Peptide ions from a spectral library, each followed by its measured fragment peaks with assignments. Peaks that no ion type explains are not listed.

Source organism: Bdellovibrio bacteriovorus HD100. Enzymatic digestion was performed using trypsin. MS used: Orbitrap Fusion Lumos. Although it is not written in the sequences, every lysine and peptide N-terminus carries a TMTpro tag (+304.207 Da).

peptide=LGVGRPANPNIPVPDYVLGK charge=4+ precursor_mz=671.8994
136.075 : 19 "Imm-Y" / 212.102 : 7 "int(NP)" /
213.087 : 29 "int(PD)" / 305.215 : 6 "intact tag" /
311.216 : 4 "y(3)^2" / 325.186 : 5 "int(PNI)" /
376.150 : 29 "int(PDY)" / 390.304 : 2 "a(1)" /
409.207 : 5 "int(PVPD)" / 418.299 : 8 "b(1)" /
451.319 : 24 "y(1)" / 475.217 : 7 "int(VPDY)" /
475.317 : 4 "b(2)" / 508.341 : 100 "y(2)" /
535.324 : 14 "b(8)^2" / 548.322 : 3 "y(7)^2" /
621.425 : 54 "y(3)" / 640.872 : 55 "b(10)^2" /
697.414 : 79 "b(11)^2" / 720.493 : 5 "y(4)" /
745.940 : 23 "b(12)^2" / 795.475 : 85 "b(13)^2" /
893.002 : 4 "b(15)-NH3^2" / 901.513 : 45 "b(15)^2" /
1032.581 : 4 "b(17)^2" / 1095.634 : 3 "y(7)" /
1280.730 : 3 "b(10)" / 1365.829 : 3 "a(11)" /
1393.818 : 7 "b(11)" / 1589.946 : 3 "b(13)"
Probability correct: 0.99

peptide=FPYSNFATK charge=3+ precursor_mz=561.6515
120.081 : 46 "Imm-F" / 305.214 : 16 "intact tag" /
330.142 : 7 "int(PYS-H2O)" / 348.154 : 4 "int(PYS)" /
424.286 : 9 "a(1)" / 451.320 : 39 "y(1)" /
452.282 : 100 "b(1)" / 552.366 : 59 "y(2)" /
605.391 : 12 "y(3)-H2O" / 623.403 : 28 "y(3)" /
684.402 : 8 "a(3)" / 712.400 : 27 "b(3)" /
770.469 : 7 "y(4)" / 781.420 : 18 "b(4)-H2O" /
799.426 : 16 "b(4)" / 913.474 : 32 "b(5)"
Probability correct: 0.99